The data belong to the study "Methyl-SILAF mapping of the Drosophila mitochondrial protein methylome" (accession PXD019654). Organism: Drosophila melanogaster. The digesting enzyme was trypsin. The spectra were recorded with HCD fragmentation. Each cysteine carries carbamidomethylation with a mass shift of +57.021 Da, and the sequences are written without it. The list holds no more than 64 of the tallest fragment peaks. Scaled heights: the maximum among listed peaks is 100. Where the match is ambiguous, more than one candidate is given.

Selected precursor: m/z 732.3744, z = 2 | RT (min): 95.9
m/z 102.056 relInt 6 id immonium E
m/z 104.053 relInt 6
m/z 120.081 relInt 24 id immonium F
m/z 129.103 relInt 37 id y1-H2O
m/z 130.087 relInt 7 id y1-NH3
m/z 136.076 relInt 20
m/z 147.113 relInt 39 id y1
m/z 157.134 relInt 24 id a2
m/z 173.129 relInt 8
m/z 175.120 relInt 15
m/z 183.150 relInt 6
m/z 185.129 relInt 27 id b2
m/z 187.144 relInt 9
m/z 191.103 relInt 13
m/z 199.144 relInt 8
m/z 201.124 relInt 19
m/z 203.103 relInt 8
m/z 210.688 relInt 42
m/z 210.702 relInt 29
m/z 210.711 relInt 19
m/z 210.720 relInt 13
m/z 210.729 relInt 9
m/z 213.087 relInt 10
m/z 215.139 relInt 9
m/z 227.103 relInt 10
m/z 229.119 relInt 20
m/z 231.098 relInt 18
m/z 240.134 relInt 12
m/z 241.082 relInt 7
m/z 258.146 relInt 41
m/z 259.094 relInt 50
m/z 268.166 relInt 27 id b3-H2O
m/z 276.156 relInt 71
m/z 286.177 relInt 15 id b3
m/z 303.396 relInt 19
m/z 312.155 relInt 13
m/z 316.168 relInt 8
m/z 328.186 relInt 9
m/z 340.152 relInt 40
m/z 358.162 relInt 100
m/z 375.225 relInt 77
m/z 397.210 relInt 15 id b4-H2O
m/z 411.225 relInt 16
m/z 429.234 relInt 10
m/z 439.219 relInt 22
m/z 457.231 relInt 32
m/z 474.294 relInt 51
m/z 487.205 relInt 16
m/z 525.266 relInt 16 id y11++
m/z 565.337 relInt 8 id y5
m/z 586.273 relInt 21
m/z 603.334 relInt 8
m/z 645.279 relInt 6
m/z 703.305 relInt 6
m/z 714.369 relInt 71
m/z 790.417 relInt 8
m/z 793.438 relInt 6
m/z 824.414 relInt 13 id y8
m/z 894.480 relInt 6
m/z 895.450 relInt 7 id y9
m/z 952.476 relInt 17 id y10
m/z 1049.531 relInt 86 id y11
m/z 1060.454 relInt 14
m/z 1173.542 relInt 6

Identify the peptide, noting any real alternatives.
ALTEPGAGSDAFSLK 0.99

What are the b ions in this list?
b2 and b3.

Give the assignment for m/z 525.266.
The m/z 525.266 peak is y11++, meaning the last 11 residues (PGAGSDAFSLK), charge 2+.

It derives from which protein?
Short/branched chain specific acyl-CoA dehydrogenase, mitochondrial (CG3902, Q95U46), residues 155 to 169; number of other genes with the same peptide: 1.